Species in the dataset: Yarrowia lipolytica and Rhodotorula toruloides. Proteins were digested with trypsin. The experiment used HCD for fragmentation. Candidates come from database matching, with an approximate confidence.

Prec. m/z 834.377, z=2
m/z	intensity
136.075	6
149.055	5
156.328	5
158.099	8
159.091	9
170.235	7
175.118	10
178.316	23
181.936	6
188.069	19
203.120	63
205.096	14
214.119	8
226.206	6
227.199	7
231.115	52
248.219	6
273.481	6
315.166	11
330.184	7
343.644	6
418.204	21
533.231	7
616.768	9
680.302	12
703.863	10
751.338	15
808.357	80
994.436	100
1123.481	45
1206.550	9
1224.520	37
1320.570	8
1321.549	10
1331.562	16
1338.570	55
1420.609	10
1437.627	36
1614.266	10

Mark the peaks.
mz,ion
175.118,y1
418.204,y3
533.231,y4
680.302,y5
751.338,y6
808.357,y7
994.436,y8
1123.481,y9
1224.520,y10
1338.570,y11
1437.627,y12
231.115,b2
330.184,b3
1320.570,y11-H2O
1321.549,y11-NH3
1420.609,y12-NH3
203.120,a2
214.119,VN internal
315.166,VNT internal
159.091,immonium W

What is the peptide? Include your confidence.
{"MVVNTEWGAFDNER": 0.99}